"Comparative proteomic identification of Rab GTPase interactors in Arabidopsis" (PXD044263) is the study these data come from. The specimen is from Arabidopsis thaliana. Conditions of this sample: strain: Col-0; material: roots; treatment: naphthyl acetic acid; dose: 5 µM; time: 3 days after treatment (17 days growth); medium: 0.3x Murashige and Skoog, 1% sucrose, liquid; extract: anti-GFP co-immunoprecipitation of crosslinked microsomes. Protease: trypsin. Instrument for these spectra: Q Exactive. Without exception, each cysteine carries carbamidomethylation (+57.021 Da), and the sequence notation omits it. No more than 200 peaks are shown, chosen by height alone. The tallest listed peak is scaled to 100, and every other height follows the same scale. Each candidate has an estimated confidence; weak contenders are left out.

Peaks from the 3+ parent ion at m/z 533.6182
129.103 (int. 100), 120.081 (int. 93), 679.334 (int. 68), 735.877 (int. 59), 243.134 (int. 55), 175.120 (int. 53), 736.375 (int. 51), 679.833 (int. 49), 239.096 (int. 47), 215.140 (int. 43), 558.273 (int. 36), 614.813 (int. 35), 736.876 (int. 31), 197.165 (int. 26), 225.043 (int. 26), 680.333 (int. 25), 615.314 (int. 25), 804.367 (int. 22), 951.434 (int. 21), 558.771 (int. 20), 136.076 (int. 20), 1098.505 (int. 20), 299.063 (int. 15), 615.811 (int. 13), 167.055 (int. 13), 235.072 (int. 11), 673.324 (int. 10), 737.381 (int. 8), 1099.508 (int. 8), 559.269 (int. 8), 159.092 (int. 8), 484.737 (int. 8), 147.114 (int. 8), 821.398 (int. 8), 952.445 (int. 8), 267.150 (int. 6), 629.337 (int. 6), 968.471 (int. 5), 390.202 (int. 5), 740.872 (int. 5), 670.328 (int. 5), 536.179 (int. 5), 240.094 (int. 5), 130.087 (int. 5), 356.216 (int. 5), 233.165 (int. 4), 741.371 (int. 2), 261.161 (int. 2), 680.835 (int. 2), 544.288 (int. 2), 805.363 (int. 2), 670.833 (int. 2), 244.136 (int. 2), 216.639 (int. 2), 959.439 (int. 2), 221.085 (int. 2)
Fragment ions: y1 +R at 175.120; y3++ +TR at 216.639; y6 +MEE at 821.398; y7 +F at 968.471; y7++ at 484.737; y8++ +F at 558.273; y9++ +I at 614.813; y10++ +E at 679.334; y11++ +L at 735.877; y4-NH3 at 544.288; y5-NH3 at 673.324; y6-NH3 at 804.367; y7-NH3 at 951.434; y8-NH3 at 1098.505; y10-H2O++ at 670.328; int LE-CO at 215.140; int IF-CO at 233.165; int LE at 243.134; int IF at 261.161; int EIF at 390.202; imm. F at 120.081; int LE iso1 at 244.136; y8++ iso1 at 558.771; y8++ iso2 at 559.269; y9++ iso1 at 615.314; y9++ iso2 at 615.811; y10-H2O++ iso1 at 670.833; y10++ iso1 at 679.833; y10++ iso2 at 680.333; y10++ iso3 at 680.835; y11++ iso1 at 736.375; y11++ iso2 at 736.876; y11++ iso3 at 737.381; y6-NH3 iso1 at 805.363; y7-NH3 iso1 at 952.445; y8-NH3 iso1 at 1099.508
Candidate peptides:
1. KLEIFFMEETRR, probability 99%
Modified residues: none | Elemental formula: C72H115N19O20S | Mass error: +2.6 ppm | Bonds covered: 8 of 11 | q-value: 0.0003 | Precursor neutral mass: 1597.833 Da